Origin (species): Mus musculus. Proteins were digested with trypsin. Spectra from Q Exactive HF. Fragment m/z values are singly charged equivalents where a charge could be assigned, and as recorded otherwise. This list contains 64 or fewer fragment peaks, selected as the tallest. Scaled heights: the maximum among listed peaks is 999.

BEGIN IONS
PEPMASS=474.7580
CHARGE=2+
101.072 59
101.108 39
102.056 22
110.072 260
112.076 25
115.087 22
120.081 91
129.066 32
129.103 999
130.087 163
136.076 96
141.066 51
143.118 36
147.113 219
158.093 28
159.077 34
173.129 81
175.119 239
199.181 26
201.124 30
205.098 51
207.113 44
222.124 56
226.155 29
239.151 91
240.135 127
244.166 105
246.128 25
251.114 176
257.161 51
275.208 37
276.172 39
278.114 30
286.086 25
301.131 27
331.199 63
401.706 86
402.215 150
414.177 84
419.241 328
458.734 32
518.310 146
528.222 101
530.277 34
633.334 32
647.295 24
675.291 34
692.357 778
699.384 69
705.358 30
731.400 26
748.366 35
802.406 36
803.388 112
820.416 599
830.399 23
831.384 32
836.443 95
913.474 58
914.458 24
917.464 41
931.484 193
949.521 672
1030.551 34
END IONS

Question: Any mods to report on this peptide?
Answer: Yes. To report: propionamide on C3.

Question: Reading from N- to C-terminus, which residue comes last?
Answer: R (arginine).

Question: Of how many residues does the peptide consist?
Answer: 7 residues long.

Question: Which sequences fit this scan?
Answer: KQC(+71.04)VPFR (confidence 90%)

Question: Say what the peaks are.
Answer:
175.119 y1
419.241 y3
518.310 y4
692.357 y5
820.416 y6
257.161 b2
530.277 b4
158.093 y1-NH3
402.215 y3-NH3
803.388 y6-NH3
239.151 b2-H2O
240.135 b2-NH3
414.177 b3-NH3
101.108 a1
101.072 Q immonium
120.081 F immonium

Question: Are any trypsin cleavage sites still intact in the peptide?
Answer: Missed sites: 1, after K1.

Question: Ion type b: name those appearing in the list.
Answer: b2 and b4.